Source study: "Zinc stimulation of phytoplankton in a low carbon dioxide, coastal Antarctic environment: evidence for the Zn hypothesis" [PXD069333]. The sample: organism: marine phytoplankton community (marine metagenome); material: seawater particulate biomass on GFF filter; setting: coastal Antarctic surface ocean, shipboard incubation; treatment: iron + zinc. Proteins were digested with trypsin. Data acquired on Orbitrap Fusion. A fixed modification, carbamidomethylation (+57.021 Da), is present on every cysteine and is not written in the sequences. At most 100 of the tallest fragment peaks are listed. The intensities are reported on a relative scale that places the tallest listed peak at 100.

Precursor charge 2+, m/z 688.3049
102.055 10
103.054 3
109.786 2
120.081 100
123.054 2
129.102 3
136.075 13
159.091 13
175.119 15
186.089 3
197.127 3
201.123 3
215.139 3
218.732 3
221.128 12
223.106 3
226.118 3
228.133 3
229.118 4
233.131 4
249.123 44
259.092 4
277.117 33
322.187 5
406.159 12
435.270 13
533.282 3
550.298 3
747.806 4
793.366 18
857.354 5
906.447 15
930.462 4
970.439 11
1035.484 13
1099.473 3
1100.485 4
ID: FEELCM(+15.99)DLFR, 99%
Modifications: oxidation on M6
Theoretical neutral mass: 1374.5948 Da
Precursor mass error: +0.3 ppm
Intensity explained: 79%
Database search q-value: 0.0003
Order taken from the database: F1-E2, C5-M6
Explained peaks:
| m/z | ion |
|---|---|
| 102.055 | imm. E |
| 120.081 | imm. F |
| 175.119 | y1+ |
| 201.123 | int. DL-CO |
| 229.118 | int. DL |
| 249.123 | a2+ |
| 259.092 | int. EE |
| 277.117 | b2+ |
| 322.187 | y2+ |
| 406.159 | b3+ |
| 435.270 | y3+ |
| 533.282 | y4-NH3+ |
| 550.298 | y4+ |
| 793.366 | y6-CH4SO+ |
| 857.354 | y6+ |
| 906.447 | y7-CH4SO+ |
| 970.439 | y7+ |
| 1035.484 | y8-CH4SO+ |
| 1099.473 | y8+ |
| 1100.485 | y8+ isotope |